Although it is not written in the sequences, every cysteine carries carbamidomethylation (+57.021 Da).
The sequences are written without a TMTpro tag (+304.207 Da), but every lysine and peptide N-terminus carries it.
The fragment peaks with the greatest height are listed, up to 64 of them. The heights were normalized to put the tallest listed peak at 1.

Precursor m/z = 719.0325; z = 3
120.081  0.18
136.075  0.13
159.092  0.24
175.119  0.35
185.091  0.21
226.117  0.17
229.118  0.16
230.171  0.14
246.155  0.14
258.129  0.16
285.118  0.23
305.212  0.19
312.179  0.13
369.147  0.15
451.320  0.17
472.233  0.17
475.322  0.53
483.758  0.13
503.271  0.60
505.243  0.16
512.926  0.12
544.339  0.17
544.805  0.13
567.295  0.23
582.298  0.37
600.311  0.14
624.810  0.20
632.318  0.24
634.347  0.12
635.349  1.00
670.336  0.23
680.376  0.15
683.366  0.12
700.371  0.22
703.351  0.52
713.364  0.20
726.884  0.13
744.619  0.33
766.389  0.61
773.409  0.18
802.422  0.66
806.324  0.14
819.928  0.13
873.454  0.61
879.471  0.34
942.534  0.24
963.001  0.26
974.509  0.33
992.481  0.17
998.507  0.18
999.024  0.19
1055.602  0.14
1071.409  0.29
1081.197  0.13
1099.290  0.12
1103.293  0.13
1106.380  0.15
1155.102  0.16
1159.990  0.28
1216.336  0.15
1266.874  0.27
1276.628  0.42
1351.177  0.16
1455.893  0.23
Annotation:
y1 +R 175.119
y2 +A 246.155
y4 +AW 503.271
y5 +E 632.318
y6 +A 703.351
y7 +V 802.422
y8 +A 873.454
y9 +T 974.509
y12 +SNT 1276.628
b2 +AV 475.322
b3 +C 635.349
b4 +M 766.389
b5 +L 879.471
prec-NH3(3+) 713.364
immonium W 159.092
intact tag 305.212
Sequences that fit:
1. AVCMLSNTTAVAEAWAR - 99%
Elemental formula: C86[13C]7H152N24[15N]2O28S2 | Calculated monoisotopic mass: 2154.0886 Da | Error: -6.0 ppm | Intensity explained: 45% | Bonds covered: 12 of 16 | Protein: Tubulin alpha-1C chain (TUBA1C, Q9BQE3) | Residues: 374-390 | Taxon: Homo sapiens | Neutral mass: 2154.076 Da | Order taken from the database: A1-V2, S6-T8, A14-W15

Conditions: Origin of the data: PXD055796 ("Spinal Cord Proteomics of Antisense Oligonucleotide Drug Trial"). Taxonomy: Homo sapiens. Experimental condition: run type: fraction series; material: spinal cord tissue; extract: high-pH reversed-phase peptide fraction; fraction: 06. Proteolytic enzyme: trypsin. Note that the data were acquired on Orbitrap Astral with HCD fragmentation.